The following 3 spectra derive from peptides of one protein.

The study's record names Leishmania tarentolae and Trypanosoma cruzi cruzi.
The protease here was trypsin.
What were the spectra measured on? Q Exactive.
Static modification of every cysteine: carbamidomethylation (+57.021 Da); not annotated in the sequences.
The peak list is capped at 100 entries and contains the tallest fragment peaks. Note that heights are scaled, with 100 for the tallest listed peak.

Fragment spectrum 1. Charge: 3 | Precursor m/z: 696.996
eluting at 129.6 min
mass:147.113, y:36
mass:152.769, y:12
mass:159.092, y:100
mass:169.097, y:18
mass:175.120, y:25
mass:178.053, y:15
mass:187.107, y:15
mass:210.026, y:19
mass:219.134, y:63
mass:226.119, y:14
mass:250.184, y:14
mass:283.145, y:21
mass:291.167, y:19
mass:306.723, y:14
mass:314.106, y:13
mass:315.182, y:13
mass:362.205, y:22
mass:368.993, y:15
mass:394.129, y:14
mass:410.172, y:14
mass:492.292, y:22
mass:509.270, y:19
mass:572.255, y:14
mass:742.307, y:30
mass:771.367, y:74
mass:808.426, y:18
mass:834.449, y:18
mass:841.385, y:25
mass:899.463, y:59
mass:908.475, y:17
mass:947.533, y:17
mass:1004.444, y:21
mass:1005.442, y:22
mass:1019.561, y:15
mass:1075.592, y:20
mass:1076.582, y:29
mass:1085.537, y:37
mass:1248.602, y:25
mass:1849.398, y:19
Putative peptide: KGYYDDVYWKDFFAGSK
Certainty: 0.99
Assignments: 159.092 (Imm-W), 771.367 (y7), 899.463 (y8), 1085.537 (y9), 147.113 (y1), 742.307 (b6), 1248.602 (y10), 841.385 (b7), 1005.442 (b8 13C), 362.205 (y4), 1004.444 (b8), 509.270 (y5), 291.167 (y3), 169.097 (b2-NH3), 410.172 (internal-DFF), 315.182 (internal-WK)

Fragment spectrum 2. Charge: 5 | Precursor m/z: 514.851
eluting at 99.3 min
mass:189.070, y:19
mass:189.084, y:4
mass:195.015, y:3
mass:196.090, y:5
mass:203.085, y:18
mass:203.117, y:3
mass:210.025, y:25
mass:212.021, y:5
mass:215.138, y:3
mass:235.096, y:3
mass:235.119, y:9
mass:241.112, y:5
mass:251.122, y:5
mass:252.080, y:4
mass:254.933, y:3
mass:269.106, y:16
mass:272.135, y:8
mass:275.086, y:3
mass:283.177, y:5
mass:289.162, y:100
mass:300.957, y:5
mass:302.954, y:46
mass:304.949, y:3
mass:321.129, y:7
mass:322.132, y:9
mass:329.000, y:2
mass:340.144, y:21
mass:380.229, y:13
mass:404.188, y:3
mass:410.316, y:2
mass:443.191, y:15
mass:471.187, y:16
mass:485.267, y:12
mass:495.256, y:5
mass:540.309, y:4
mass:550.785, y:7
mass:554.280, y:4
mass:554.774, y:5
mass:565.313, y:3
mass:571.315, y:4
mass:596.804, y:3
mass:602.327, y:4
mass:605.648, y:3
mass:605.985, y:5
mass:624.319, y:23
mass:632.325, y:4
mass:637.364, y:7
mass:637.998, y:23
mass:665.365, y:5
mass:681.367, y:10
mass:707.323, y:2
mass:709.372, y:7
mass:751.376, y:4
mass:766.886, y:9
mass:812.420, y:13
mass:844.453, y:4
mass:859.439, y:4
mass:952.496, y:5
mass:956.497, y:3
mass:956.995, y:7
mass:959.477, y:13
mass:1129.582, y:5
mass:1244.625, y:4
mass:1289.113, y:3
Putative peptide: GMMAMHPPGKDGIFMPNRVVDNR
Certainty: 0.99
Assignments: 289.162 (y2), 624.319 (y10 2+), 637.998 (y17 3+), 340.144 (internal-AMH), 189.070 (b2), 471.187 (internal-MAMH), 380.229 (internal-PPGK), 485.267 (y8 2+), 681.367 (internal-PNRVVD), 766.886 (y13 2+), 272.135 (y2-NH3), 550.785 (y9 2+), 709.372 (y12 2+), 495.256 (internal-PPGKD), 952.496 (y8-NH3), 283.177 (internal-PGK), 605.985 (y16 3+ 13C), 859.439 (y15 2+), 602.327 (y5), 956.497 (y17 2+), 605.648 (y16 3+), 404.188 (y3)

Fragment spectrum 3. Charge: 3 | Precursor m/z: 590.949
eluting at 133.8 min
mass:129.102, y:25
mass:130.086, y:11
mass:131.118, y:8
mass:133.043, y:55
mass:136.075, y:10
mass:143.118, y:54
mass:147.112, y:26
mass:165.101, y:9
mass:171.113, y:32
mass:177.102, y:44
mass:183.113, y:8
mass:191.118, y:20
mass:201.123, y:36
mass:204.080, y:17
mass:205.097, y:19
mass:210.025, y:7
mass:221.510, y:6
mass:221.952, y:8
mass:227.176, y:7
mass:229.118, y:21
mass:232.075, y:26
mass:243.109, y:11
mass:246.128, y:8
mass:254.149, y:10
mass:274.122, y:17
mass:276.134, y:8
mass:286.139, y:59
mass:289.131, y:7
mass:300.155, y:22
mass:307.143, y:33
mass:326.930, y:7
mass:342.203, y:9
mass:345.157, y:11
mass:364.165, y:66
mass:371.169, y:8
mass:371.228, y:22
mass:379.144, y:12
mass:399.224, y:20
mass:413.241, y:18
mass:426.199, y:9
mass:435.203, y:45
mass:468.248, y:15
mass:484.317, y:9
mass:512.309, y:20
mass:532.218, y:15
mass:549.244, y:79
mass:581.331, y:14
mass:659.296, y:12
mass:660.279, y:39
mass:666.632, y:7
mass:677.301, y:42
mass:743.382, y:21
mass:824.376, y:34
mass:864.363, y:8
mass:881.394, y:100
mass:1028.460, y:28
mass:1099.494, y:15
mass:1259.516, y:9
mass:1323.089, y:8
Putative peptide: VADILCAFGFQNAGCK
Certainty: 0.99
Assignments: 881.394 (y8), 549.244 (y5), 364.165 (y3), 286.139 (b3), 133.043 (Imm-C(cam)), 143.118 (a2), 435.203 (y4), 177.102 (internal-FG-CO), 677.301 (y6), 660.279 (y6-NH3), 201.123 (internal-DI-CO), 824.376 (y7), 307.143 (y2), 171.113 (b2), 1028.460 (y9), 147.112 (y1), 232.075 (internal-CA), 129.102 (y1-H2O), 371.228 (a4), 300.155 (internal-ADI), 743.382 (b7), 229.118 (internal-DI), 399.224 (b4), 512.309 (b5), 205.097 (internal-FG), 413.241 (internal-ADIL), 204.080 (internal-CA-CO), 274.122 (internal-LC), 532.218 (y5-NH3), 1099.494 (y10), 379.144 (internal-CAF), 345.157 (internal-LCA), 130.086 (y1-NH3), 243.109 (internal-QN), 342.203 (internal-DIL), 1259.516 (y11), 246.128 (internal-LC-CO), 276.134 (internal-FQ), 371.169 (internal-QNAG), 864.363 (y8-NH3), 227.176 (internal-IL), 289.131 (y2-H2O)

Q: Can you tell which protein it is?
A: Uncharacterized protein (LtaPh_3618400, A0A640KW77, Leishmania tarentolae).

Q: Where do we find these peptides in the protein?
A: VADILCAFGFQNAGCK (238-253), GMMAMHPPGKDGIFMPNRVVDNR (312-334), KGYYDDVYWKDFFAGSK (341-357).

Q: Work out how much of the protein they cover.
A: 56 of 431 residues, which is 13%.